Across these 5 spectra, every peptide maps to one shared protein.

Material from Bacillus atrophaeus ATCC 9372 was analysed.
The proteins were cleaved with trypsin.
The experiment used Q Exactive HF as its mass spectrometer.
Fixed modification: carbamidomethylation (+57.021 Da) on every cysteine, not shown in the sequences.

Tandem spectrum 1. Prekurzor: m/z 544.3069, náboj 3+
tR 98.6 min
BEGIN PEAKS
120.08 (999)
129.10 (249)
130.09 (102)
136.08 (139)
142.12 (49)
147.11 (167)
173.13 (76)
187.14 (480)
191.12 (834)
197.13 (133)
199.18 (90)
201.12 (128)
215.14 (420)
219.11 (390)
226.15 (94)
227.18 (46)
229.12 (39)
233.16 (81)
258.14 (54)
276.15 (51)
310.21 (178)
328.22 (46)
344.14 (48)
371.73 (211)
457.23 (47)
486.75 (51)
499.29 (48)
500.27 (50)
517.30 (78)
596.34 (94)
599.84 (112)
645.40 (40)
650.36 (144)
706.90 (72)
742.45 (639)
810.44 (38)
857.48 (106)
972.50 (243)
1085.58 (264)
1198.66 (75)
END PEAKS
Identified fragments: 147.11 is y1, 276.15 is y2, 517.30 is y4, 645.40 is y5, 742.45 is y6, 371.73 is y6^2+, 857.48 is y7, 972.50 is y8, 486.75 is y8^2+, 1085.58 is y9, 1198.66 is y10, 599.84 is y10^2+, 650.36 is y11^2+, 706.90 is y12^2+, 219.11 is b2, 129.10 is y1-18, 130.09 is y1-17, 258.14 is y2-18, 499.29 is y4-18, 500.27 is y4-17, 191.12 is a2, 187.14 is internal-IT-28, 197.13 is internal-IT-18, 199.18 is internal-LL-28, 201.12 is internal-LD-28, 215.14 is internal-IT, 226.15 is internal-PK, 227.18 is internal-LL, 229.12 is internal-LD, 310.21 is internal-ITL-18, 328.22 is internal-ITL, 344.14 is internal-LDD, 457.23 is internal-LLDD, 596.34 is internal-PKQLE, 120.08 is immonium F
Shortlist:
1. AFITLLDDPKQLEK - 99%

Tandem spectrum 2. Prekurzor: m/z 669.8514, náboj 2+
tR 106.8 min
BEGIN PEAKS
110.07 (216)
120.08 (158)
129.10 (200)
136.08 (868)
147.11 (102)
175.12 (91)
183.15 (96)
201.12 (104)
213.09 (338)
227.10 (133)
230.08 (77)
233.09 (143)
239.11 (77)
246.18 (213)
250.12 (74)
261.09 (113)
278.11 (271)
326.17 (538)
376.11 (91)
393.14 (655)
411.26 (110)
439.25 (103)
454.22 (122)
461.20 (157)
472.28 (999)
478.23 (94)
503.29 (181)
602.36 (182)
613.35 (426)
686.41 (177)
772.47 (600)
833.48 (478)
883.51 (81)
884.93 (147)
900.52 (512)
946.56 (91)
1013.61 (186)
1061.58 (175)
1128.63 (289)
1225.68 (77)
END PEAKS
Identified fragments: 147.11 is y1, 246.18 is y2, 472.28 is y4, 686.41 is y6, 833.48 is y7, 946.56 is y8, 1061.58 is y9, 278.11 is b2, 393.14 is b3, 129.10 is y1-18, 261.09 is b2-17, 376.11 is b3-17, 250.12 is a2, 227.10 is internal-PE, 230.08 is internal-ND, 120.08 is immonium F, 136.08 is immonium Y
Shortlist:
1. YNDIFTIPEVK - 99%
Apparently also in the isolation window: IPDIQGLVLQSR, charge 2, m/z 669.89; its peaks: 175.12 is y1, 326.17 is b3, 439.25 is b4, 503.29 is y4, 602.36 is y5, 772.47 is y7, 900.52 is y8, 1013.61 is y9, 1128.63 is y10, 1225.68 is y11

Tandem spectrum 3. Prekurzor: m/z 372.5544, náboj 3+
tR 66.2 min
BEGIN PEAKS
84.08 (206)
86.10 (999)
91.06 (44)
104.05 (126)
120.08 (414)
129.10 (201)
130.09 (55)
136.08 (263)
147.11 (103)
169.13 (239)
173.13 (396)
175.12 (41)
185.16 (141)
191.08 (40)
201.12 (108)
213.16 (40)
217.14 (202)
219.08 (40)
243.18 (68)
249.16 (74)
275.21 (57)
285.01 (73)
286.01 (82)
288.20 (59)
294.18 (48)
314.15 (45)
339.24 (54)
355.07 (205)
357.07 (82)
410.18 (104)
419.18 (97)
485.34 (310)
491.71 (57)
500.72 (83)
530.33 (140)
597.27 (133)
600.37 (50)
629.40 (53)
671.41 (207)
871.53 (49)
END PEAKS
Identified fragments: 147.11 is y1, 275.21 is y2, 485.34 is y4, 243.18 is y4^2+, 600.37 is y5, 671.41 is y6, 871.53 is y8, 129.10 is y1-18, 130.09 is y1-17, 314.15 is b3-18, 217.14 is a2, 339.24 is internal-PLK, 84.08 is immonium K-17, 86.10 is immonium L/I, 104.05 is immonium M
Shortlist:
1. IMSLADPLKK - 99%

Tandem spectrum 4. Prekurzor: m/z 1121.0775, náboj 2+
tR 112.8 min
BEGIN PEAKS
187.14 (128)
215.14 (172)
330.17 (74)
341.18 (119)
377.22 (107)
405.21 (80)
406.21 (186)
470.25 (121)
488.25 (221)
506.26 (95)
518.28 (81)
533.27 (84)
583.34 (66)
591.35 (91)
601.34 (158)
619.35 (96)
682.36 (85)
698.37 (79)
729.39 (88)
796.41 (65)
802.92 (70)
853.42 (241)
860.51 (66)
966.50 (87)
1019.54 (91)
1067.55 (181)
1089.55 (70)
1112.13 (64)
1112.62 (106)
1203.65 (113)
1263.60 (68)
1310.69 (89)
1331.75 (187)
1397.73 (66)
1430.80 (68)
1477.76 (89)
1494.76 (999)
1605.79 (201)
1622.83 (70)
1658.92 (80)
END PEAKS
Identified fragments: 406.21 is y4, 682.36 is y6, 796.41 is y7, 853.42 is y8, 966.50 is y9, 1067.55 is y10, 1310.69 is y13, 1397.73 is y14, 1494.76 is y15, 1622.83 is y16, 215.14 is b2, 506.26 is b5, 619.35 is b6, 1477.76 is y15-17, 1605.79 is y16-17, 802.92 is y16-18^2+, 488.25 is b5-18, 601.34 is b6-18, 729.39 is b7-18, 187.14 is a2, 591.35 is a6, 405.21 is internal-IFSG
Shortlist:
1. TIFSGIQPSGSVTLGNYIGAMK - 90%

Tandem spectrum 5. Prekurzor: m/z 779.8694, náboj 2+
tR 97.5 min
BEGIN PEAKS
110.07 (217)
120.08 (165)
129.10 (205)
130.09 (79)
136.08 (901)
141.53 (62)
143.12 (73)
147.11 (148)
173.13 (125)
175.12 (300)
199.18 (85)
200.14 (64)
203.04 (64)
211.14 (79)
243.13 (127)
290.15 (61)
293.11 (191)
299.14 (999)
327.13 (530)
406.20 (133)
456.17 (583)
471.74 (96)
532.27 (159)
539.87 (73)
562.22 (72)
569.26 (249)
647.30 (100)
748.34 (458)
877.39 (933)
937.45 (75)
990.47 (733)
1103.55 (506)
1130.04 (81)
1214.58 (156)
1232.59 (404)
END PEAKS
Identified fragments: 175.12 is y1, 532.27 is y4, 647.30 is y5, 748.34 is y6, 877.39 is y7, 990.47 is y8, 1103.55 is y9, 1232.59 is y10, 327.13 is b2, 456.17 is b3, 569.26 is b4, 1214.58 is y10-18, 299.14 is a2, 243.13 is internal-EL, 293.11 is internal-YE, 406.20 is internal-YEL, 136.08 is immonium Y
Shortlist:
1. YYELIETDELDR - 99%

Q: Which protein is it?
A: Tryptophan--tRNA ligase (trpS, A0ABN3Z9P5).

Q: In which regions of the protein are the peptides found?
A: TIFSGIQPSGSVTLGNYIGAMK (4-25), YNDIFTIPEVK (166-176), IMSLADPLKK (184-193), AFITLLDDPKQLEK (203-216), YYELIETDELDR (288-299).

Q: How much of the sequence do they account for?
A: Out of 330 residues, 69; that is 21%.